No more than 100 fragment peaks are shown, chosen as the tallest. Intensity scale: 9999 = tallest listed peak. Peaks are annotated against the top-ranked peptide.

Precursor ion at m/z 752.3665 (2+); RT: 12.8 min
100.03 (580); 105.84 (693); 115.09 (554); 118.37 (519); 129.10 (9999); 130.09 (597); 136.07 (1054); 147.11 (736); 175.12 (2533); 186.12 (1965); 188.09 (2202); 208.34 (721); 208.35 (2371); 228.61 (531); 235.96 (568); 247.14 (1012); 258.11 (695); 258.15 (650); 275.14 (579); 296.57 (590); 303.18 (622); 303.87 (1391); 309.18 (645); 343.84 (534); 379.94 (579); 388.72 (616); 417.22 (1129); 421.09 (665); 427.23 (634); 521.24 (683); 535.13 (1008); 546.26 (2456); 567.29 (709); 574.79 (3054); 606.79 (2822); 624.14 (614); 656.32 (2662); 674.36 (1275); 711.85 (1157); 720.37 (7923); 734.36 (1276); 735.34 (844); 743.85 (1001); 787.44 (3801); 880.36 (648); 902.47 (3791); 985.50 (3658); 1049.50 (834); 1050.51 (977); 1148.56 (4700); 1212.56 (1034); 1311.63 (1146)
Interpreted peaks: 136.07 Y immonium | 175.12 y1 | 275.14 b2-NH3 | 303.18 y2 | 417.22 y3 | 427.23 a3 | 546.26 y4 | 574.79 y9-CH4SO++ | 606.79 y9++ | 674.36 y5 | 720.37 precursor-CH4SO++ | 743.85 precursor-NH3++ | 787.44 y6 | 902.47 y7 | 985.50 y8-CH4SO | 1049.50 y8 | 1050.51 y8 isotope | 1148.56 y9-CH4SO | 1212.56 y9 | 1311.63 y10-CH4SO
Best hit: KYYM[Oxidation]DLKENQR
Reliability: 0.99
Modifications: oxidation on M4
Monoisotopic mass: 1502.7188 Da
Precursor mass error: -0.2 ppm
Intensity explained: 54%
Backbone bonds with an ion: 9 of 10
Species: Homo sapiens
Stretches of unproven order: K1-Y2

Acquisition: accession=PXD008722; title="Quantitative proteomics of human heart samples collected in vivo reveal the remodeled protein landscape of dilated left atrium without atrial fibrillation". Sample origin: Homo sapiens. Sample conditions: material: right atrium biopsy; clinical group: mitral valve regurgitation; fraction: 9. The proteins had been digested by trypsin. For these measurements the instrument was Q Exactive and fragmentation was done by HCD.